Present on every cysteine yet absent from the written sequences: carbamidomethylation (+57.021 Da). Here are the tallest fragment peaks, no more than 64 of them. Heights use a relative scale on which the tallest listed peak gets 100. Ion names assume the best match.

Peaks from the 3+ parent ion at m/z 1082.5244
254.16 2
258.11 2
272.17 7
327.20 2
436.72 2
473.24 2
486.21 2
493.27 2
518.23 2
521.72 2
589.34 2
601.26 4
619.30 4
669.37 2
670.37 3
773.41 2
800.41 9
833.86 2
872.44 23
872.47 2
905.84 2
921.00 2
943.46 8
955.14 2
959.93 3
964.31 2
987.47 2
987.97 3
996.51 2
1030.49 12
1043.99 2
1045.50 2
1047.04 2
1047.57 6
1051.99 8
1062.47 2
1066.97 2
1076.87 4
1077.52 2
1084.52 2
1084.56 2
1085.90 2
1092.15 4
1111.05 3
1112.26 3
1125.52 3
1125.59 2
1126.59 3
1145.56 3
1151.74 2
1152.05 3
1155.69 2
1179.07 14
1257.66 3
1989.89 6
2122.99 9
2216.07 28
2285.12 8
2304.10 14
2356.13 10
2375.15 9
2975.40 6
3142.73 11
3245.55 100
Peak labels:
ion	m/z
y2 +PR	272.17
y4 +MD	518.23
y5 +T	619.30
y8 +PGV	872.44
y8++	436.72
y9 +A	943.46
y10 +S	1030.49
y21++	1125.52
b6	669.37
b7 +M	800.41
b17++	959.93
b18 +A	1989.89
b19++ +L	1051.99
b20 +I	2216.07
b21++ +S	1152.05
y2-H2O	254.16
y11-H2O	1125.59
b21-H2O	2285.12
b22-H2O	2356.13
b22-NH3++	1179.07
prec-NH3+++	1076.87
prec	3245.55
PGVTMD internal	601.26
What it could be: {"VRQDVAMPVGAPMCDYQALISAPGVTMDPR": "strong, 90%"}
Modifications: only the fixed ones; Molecular formula: C138H225N39O43S4; Monoisotopic mass: 3244.5501 Da; Precursor mass error: +0.4 ppm; Explained intensity: 68%; Bonds covered: 12 of 29; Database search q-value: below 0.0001; Protein's organism: Caulobacter vibrioides; Order not fixed by the main ion series: V1-A6, P8-V9, G10-Q17, P23-V25, M27-D28, P29-R30

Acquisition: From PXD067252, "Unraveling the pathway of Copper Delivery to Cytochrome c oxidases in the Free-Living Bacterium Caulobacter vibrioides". This sample is of Caulobacter vibrioides NA1000 origin. Sample details: strain: NA1000; material: whole cells. Digestion enzyme: trypsin. The peptides were measured on timsTOF Pro.